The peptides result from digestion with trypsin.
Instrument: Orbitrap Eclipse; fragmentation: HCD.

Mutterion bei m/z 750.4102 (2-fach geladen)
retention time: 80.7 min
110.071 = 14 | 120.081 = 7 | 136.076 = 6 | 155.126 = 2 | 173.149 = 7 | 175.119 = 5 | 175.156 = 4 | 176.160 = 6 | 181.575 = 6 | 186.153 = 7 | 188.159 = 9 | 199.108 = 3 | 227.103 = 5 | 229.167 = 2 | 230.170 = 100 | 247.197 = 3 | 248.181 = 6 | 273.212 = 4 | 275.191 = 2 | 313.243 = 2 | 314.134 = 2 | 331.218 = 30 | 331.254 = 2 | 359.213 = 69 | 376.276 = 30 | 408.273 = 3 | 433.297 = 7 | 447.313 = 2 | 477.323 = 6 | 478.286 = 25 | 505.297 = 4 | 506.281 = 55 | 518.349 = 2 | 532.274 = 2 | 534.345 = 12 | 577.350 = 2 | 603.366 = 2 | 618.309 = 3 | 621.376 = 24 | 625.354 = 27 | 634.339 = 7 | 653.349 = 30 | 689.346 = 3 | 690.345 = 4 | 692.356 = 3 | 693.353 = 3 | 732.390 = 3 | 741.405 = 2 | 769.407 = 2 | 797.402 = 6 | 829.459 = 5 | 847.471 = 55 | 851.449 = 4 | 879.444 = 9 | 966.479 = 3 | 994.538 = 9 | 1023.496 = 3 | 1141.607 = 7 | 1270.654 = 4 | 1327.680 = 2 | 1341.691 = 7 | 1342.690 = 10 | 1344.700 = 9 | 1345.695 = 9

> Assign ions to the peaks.
376.276 = y1 | 477.323 = y2 | 534.345 = y3 | 621.376 = y4 | 847.471 = y6 | 994.538 = y7 | 1141.607 = y8 | 359.213 = b1 | 506.281 = b2 | 653.349 = b3 | 879.444 = b5 | 966.479 = b6 | 1023.496 = b7 | 603.366 = y4-H2O | 829.459 = y6-H2O | 732.390 = b4-H2O | 331.218 = a1 | 478.286 = a2 | 625.354 = a3 | 851.449 = a5 | 741.405 = prec-H2O++ | 199.108 = int PE-CO | 227.103 = int PE | 314.134 = int PES | 120.081 = immonium F | 230.170 = tag ion

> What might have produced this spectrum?
[+229.1629]-EFFPESGTK[+229.1629]
Confidence: almost certain, 99%
Other candidates: none found

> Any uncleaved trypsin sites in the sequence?
Missed sites: 0.